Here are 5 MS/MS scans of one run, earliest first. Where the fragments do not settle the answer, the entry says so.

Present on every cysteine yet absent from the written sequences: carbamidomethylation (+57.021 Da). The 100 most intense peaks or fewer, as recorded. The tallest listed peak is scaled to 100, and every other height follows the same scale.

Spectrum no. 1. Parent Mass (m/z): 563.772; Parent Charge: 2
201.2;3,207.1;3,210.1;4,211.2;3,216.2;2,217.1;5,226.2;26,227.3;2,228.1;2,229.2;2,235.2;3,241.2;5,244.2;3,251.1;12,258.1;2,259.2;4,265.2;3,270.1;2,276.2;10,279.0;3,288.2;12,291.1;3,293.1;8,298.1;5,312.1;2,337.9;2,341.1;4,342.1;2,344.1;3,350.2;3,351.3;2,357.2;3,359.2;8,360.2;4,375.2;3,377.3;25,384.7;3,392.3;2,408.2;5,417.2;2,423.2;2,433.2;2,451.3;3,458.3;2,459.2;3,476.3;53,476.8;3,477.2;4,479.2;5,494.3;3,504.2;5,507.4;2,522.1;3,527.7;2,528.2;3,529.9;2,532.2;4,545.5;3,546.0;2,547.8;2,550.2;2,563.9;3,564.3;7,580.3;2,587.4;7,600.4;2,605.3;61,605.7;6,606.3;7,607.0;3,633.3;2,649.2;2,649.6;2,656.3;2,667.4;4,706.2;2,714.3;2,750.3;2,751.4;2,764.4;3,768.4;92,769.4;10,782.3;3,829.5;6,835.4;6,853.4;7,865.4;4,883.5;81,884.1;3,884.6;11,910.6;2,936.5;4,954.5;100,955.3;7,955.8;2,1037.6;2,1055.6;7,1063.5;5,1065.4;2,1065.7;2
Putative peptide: ATADYEVTRT, very strong
Fragment matches:
216.2: a3
226.2: b3-H2O
244.2: b3
259.2: y2-NH3
276.2: y2
359.2: b4
377.3: y3
459.2: y4-NH3
476.3: y4
587.4: y5-H2O
605.3: y5
633.3: b6-H2O
751.4: y6-NH3
768.4: y6
769.4: y6 M+1
865.4: y7-H2O
883.5: y7
936.5: y8-H2O
954.5: y8
1055.6: y9

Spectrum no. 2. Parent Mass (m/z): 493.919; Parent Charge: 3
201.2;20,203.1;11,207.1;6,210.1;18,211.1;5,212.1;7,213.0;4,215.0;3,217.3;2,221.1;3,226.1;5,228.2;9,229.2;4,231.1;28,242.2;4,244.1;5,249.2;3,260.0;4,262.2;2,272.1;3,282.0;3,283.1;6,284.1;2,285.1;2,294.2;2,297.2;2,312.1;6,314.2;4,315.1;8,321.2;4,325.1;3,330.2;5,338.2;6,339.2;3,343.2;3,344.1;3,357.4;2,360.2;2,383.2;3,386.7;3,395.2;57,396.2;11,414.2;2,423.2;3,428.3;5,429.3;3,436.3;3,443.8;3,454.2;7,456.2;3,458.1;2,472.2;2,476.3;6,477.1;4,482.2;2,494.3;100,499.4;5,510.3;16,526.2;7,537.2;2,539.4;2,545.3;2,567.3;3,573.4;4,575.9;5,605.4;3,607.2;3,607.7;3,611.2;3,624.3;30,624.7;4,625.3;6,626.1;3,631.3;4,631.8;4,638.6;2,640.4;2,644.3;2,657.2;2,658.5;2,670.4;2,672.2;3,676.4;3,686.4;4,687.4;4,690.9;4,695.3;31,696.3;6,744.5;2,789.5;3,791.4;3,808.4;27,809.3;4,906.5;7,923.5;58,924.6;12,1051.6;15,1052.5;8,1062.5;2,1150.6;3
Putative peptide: VTQ(+0.98)VKDLANDGYR, very strong
Fragment matches:
201.2: b2
312.1: b3-H2O
321.2: y2-NH3
330.2: b3
338.2: y2
395.2: y3
396.2: y3 M+1
510.3: y4
526.2: y9^2
539.4: b5-H2O
575.9: y10^2
624.3: y5
640.4: y11^2
690.9: y12^2
695.3: y6
696.3: y6 M+1
808.4: y7
809.3: y7 M+1
906.5: y8-NH3
923.5: y8
924.6: y8 M+1
1051.6: y9
1052.5: y9 M+1
1150.6: y10

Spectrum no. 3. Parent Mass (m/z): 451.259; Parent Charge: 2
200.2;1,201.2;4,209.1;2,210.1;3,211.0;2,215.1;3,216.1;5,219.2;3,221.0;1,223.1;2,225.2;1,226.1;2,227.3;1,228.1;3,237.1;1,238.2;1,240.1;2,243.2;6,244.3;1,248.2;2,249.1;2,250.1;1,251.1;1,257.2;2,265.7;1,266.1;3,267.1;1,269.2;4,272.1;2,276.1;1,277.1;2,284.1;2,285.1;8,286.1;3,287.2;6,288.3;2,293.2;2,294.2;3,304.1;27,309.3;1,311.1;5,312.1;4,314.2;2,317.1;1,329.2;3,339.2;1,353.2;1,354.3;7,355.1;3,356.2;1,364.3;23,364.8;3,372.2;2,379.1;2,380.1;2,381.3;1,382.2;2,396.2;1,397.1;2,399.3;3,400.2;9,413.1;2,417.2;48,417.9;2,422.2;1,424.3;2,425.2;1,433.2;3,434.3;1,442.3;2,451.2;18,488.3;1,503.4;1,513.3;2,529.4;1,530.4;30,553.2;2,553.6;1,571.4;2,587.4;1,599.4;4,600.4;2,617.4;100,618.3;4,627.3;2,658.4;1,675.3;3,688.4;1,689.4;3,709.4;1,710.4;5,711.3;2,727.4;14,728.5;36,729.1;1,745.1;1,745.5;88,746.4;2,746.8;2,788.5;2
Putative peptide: GVQSILQ(+0.98)R, very strong
Fragment matches:
285.1: b3
287.2: y2-NH3
304.1: y2
354.3: b4-H2O
364.3: y6-H2O^2
372.2: b4
399.3: y3-H2O
400.2: y3-NH3
417.2: y3
530.4: y4
599.4: y5-H2O
617.4: y5
618.3: y5 M+1
710.4: b7-NH3
711.3: b7-NH3 M+1
727.4: b7
728.5: y6-NH3
745.5: y6
746.4: y6 M+1

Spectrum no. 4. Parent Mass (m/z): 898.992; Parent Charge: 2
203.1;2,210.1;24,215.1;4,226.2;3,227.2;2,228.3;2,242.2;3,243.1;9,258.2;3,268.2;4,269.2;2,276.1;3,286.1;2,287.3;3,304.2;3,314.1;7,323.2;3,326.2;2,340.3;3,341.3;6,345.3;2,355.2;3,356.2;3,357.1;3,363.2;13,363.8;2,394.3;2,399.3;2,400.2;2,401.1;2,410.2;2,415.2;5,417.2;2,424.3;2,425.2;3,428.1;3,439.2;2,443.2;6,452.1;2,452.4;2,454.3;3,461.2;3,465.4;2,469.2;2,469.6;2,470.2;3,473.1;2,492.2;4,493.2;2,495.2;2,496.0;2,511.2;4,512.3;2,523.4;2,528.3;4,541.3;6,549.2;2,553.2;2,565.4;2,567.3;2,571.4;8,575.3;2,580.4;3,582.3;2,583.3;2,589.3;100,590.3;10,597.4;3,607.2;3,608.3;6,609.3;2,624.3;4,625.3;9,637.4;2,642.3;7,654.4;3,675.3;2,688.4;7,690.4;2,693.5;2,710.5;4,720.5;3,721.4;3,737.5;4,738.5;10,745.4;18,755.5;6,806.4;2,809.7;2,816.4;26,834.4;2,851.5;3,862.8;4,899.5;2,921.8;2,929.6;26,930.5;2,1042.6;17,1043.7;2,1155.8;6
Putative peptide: ITANQNLIIAGVPESQ(+0.98)K, very strong
Fragment matches:
215.1: b2
268.2: b3-H2O
276.1: y2
345.3: y3-H2O
363.2: y3
492.2: y4
493.2: y4 M+1
511.2: b5-NH3
528.3: b5
571.4: y5-H2O
589.3: y5
590.3: y5 M+1
624.3: b6-H2O
625.3: b6-NH3
642.3: b6
688.4: y6
737.5: b7-H2O
738.5: b7-NH3
745.4: y7
755.5: b7
816.4: y8
851.5: b8-NH3
929.6: y9
930.5: y9 M+1
1042.6: y10
1043.7: y10 M+1
1155.8: y11

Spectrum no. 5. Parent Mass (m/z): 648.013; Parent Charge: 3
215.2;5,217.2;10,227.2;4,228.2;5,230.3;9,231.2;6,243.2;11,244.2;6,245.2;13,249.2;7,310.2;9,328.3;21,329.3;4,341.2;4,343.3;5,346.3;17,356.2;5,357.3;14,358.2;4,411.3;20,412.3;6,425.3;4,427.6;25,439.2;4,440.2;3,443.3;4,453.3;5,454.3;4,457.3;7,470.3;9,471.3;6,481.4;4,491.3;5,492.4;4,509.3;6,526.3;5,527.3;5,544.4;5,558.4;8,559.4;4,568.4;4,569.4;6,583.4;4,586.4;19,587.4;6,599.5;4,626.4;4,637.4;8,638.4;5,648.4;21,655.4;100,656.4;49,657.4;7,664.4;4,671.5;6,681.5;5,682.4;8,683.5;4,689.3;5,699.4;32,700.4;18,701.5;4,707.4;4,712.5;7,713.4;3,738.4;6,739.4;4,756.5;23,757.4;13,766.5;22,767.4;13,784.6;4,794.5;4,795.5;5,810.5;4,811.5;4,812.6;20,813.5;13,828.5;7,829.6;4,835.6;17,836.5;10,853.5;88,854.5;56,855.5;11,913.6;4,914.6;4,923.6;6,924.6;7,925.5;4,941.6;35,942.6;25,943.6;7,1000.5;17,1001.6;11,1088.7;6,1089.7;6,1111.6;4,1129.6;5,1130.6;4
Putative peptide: TKLNELLEFPTPFTYK isolated at M+1, weak; alternatively TKLN(+0.98)ELLEFPTPFTYK, very weak
Fragment matches, taking the likeliest candidate:
230.3: b2
310.2: y2
328.3: y5^2
343.3: b3
411.3: y3
412.3: y3 M+1
427.6: y7^2
457.3: b4
558.4: y4
559.4: y4 M+1
568.4: b5-H2O
586.4: b5
587.4: b5 M+1
637.4: y5-H2O
655.4: y5
656.4: y5 M+1
681.5: b6-H2O
682.4: b6-NH3
699.4: b6
700.4: b6 M+1
738.4: y6-H2O
756.5: y6
757.4: y6 M+1
794.5: b7-H2O
795.5: b7-NH3
812.6: b7
813.5: b7 M+1
835.6: y7-H2O
853.5: y7
854.5: y7 M+1
923.6: b8-H2O
941.6: b8
942.6: b8 M+1
1000.5: y8
1001.6: y8 M+1
1088.7: b9
1129.6: y9
1130.6: y9 M+1

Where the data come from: Proteolysis was carried out with trypsin. Acquired with HCD fragmentation. Fragments were measured at unit resolution, so match them within 0.5 m/z.